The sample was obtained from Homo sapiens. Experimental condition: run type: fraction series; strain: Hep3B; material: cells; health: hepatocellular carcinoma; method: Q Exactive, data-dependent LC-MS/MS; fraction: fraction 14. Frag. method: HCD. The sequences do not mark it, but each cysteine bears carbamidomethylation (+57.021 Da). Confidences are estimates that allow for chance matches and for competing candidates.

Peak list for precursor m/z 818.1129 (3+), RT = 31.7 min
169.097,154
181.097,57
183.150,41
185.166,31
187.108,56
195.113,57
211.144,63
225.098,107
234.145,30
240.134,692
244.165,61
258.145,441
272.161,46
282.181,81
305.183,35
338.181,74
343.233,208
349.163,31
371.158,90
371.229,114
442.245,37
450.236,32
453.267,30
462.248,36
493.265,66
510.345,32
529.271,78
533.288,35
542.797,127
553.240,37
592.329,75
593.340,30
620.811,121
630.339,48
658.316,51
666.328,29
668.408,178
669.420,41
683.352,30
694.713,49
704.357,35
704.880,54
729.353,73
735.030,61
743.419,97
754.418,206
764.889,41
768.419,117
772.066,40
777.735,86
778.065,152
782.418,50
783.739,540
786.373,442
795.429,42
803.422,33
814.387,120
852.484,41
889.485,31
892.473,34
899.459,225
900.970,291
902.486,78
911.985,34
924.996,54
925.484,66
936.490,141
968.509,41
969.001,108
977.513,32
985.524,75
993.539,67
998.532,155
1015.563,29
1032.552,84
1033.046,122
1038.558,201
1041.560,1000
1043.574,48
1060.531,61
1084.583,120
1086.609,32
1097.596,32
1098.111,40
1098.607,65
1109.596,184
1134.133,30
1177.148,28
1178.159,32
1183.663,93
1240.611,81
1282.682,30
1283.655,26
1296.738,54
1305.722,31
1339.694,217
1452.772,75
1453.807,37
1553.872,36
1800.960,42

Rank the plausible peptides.
VSALPLAPNHLGGGAVVLGAESHASK 99%

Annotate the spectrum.
mz,ion
169.097,b2-H2O
183.150,LP-CO internal
187.108,b2
211.144,LP internal
225.098,SH internal
234.145,y2
240.134,b3-H2O
258.145,b3
272.161,SAL internal
282.181,ALP internal
305.183,y3
343.233,a4
349.163,PNH internal
371.229,b4
442.245,y4
450.236,y9 2+
462.248,PNHL internal
529.271,y5
630.339,PLAPNH internal
658.316,y6
729.353,y7
786.373,y8
795.429,y17 2+
889.485,b20-NH3 2+
892.473,y19-NH3 2+
899.459,y9
900.970,y19 2+
936.490,y20 2+
998.532,y10
1032.552,y22-H2O 2+
1033.046,y22-NH3 2+
1041.560,y22 2+
1097.596,y11
1098.111,y23 2+
1098.607,y23 2+ M+1
1177.148,y25 2+
1282.682,y14
1339.694,y15
1452.772,y16
1553.872,b17
1800.960,y19

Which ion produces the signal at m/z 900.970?
m/z 900.970 represents y19 2+, namely the last 19 residues (PNHLGGGAVVLGAESHASK), charge 2+.